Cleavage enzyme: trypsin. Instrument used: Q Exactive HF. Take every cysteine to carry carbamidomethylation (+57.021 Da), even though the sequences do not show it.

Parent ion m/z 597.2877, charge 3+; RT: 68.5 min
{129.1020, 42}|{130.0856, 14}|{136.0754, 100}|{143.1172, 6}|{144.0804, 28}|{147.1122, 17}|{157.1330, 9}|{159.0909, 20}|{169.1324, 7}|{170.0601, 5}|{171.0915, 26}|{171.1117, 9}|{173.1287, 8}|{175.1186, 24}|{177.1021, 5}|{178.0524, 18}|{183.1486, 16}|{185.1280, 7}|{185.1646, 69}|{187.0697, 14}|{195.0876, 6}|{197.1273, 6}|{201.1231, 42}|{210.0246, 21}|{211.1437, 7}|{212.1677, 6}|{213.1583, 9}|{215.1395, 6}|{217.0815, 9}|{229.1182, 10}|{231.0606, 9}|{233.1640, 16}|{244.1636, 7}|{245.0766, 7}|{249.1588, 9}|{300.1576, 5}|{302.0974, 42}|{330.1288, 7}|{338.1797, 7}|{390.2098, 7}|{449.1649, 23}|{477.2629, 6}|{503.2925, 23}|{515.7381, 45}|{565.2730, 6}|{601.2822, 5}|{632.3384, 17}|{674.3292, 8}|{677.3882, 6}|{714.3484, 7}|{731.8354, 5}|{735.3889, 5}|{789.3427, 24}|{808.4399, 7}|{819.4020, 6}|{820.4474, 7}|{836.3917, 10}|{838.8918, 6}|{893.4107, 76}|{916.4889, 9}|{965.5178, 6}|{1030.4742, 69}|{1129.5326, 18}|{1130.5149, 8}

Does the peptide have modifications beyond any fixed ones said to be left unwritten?
No, there is none to report.

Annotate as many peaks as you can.
  136.0754 imm(Y)
  175.1186 y1
  185.1646 a2
  187.0697 internal DA
  195.0876 internal HG
  213.1583 b2
  231.0606 internal DD
  302.0974 internal DDA
  330.1288 internal VDD
  449.1649 internal DDAF
  515.7381 y8++
  565.2730 y9++
  674.3292 y11++
  731.8354 y12++
  789.3427 y13++
  836.3917 y6
  838.8918 y14++
  893.4107 y7
  1030.4742 y8
  1129.5326 y9

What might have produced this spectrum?
IVDDAFVHGYSYFTR - 0.99

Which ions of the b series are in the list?
b2.